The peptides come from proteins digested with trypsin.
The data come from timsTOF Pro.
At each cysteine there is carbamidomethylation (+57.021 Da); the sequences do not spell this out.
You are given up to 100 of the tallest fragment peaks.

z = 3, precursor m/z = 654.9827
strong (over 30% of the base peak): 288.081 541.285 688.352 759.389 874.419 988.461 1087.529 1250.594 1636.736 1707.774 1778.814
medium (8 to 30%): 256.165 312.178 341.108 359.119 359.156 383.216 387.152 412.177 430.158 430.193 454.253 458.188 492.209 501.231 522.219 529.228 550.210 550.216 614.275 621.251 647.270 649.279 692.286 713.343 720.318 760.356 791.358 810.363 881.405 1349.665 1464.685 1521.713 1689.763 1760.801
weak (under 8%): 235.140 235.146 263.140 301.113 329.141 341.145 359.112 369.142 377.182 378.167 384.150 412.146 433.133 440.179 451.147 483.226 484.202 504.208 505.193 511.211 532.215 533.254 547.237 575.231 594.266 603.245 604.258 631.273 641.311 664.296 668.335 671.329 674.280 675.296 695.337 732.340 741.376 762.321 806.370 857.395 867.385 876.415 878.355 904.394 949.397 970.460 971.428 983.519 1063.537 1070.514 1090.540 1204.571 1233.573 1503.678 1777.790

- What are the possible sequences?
  #1 ALAAN[Deamidated]GDVYVNDAFSAAHR, secure

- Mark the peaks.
  int. VY-CO: 235.146
b3: 256.165
int. VY: 263.140
int. N[Deamidated]GD: 288.081
int. NDA: 301.113
y2: 312.178
int. AN[Deamidated]GD: 359.119
int. YVN: 377.182
int. DVY: 378.167
y3: 383.216
int. N[Deamidated]GDV: 387.152
y4: 454.253
int. YVND: 492.209
y5: 541.285
b7: 614.275
y6-NH3: 671.329
y6: 688.352
b8-H2O: 695.337
b8: 713.343
y7-H2O: 741.376
y7: 759.389
y15-NH3^2: 810.363
y8-NH3: 857.395
y8: 874.419
b9: 876.415
y17-NH3^2: 881.405
y9-H2O: 970.460
y9-NH3: 971.428
y9: 988.461
y10-NH3: 1070.514
y10: 1087.529
y11-NH3: 1233.573
y11: 1250.594
y12: 1349.665
y13: 1464.685
y14: 1521.713
y15: 1636.736
y16-H2O: 1689.763
y16: 1707.774
y17-H2O: 1760.801
y17: 1778.814

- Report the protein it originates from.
  Phosphoglycerate kinase (pgk, B8H4J9), residues 133 to 151.